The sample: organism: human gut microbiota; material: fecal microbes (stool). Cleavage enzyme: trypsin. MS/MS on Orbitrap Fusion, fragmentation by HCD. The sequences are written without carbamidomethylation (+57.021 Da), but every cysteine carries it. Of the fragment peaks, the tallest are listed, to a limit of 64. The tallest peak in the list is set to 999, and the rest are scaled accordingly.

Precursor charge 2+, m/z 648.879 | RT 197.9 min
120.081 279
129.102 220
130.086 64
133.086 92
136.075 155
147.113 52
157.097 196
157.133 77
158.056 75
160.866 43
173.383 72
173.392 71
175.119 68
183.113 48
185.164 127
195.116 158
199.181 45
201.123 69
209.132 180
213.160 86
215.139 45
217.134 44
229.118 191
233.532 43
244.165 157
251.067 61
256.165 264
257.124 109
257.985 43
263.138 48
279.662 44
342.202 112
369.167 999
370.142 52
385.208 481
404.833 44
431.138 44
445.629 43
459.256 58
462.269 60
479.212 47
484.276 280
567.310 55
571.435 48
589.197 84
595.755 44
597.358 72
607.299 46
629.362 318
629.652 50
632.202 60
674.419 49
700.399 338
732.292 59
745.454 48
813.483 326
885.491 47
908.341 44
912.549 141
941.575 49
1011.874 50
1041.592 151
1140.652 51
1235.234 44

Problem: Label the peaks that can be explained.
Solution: 147.113 = y1, 244.165 = y2, 459.256 = y4, 629.362 = y6, 700.399 = y7, 813.483 = y8, 912.549 = y9, 1041.592 = y10, 1140.652 = y11, 157.097 = b1, 256.165 = b2, 385.208 = b3, 484.276 = b4, 597.358 = b5, 130.086 = y1-NH3, 129.102 = a1, 185.164 = internal-VI-CO, 201.123 = internal-VE-CO, 213.160 = internal-VI, 229.118 = internal-VE, 342.202 = internal-EVI

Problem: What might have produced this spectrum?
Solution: [Carbamyl]-LVEVIAGINTPK - fairly high

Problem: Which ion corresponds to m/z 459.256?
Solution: Identity of m/z 459.256: y4 - the last 4 residues (NTPK), charge 1+.

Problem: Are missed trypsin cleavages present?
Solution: No, none.